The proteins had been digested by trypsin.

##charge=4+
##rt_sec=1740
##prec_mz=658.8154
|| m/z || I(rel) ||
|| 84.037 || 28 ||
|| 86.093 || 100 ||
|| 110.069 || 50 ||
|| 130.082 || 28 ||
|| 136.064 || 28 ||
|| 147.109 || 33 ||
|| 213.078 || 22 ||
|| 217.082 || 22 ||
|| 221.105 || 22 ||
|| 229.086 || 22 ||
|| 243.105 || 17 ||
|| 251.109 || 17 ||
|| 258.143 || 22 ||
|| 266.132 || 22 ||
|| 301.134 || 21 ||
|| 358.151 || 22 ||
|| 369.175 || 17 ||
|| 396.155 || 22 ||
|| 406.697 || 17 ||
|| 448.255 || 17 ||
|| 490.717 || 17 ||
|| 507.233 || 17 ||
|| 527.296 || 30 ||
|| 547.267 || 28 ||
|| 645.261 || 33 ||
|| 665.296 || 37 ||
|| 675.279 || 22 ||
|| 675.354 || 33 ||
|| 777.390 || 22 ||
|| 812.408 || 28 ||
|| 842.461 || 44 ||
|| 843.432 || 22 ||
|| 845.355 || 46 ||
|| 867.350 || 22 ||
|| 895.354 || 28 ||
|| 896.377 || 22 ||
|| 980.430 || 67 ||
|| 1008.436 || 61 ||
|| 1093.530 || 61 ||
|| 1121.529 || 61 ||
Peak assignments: 147.109 y1 +K | 547.267 y5 | 675.354 y6 +Q | 812.408 y7 +H | 406.697 y7++ | 845.355 b7 | 1008.436 b8 +Y | 1121.529 b9 +I | 130.082 y1-NH3 | 980.430 a8 | 1093.530 a9 | 243.105 internal-GGQ | 86.093 L/I immonium | 110.069 H immonium
Peptide matches: {"LSDEERDYIIGGQESQHQTNNAK": "90%"}
PTMs: none
Theoretical neutral mass: 2631.2161 Da
Error: +6.2 ppm
Cleavages seen: 7 of 22
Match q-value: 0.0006
Observed mass: 2631.232 Da